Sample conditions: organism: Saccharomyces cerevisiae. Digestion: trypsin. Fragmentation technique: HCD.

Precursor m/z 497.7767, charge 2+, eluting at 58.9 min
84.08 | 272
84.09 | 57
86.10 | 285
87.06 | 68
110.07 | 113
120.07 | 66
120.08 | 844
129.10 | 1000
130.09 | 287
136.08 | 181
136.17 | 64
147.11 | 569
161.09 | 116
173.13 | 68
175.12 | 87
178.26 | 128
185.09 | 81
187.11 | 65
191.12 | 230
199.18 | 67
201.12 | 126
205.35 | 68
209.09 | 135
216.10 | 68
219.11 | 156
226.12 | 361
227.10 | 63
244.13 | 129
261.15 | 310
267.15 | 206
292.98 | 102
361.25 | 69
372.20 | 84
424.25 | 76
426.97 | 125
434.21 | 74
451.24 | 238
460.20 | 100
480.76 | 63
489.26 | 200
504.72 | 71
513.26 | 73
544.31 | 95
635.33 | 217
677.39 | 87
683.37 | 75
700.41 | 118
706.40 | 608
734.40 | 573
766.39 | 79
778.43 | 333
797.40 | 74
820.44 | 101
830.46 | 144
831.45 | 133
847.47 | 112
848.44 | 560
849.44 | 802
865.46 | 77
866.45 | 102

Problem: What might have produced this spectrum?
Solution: FFRPSVNK, 0.99

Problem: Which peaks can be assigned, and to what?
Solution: 84.08 = immonium K-NH3, 87.06 = immonium N, 120.08 = immonium F, 129.10 = y1-H2O, 130.09 = y1-NH3, 147.11 = y1, 185.09 = internal PS, 187.11 = internal SV, 244.13 = y2-NH3, 261.15 = y2, 267.15 = a2, 424.25 = y7++, 434.21 = b3-NH3, 451.24 = b3, 489.26 = p-NH3++, 544.31 = y5, 635.33 = b5, 683.37 = y6-NH3, 700.41 = y6, 706.40 = a6, 734.40 = b6, 820.44 = a7, 830.46 = y7-NH3, 847.47 = y7, 848.44 = b7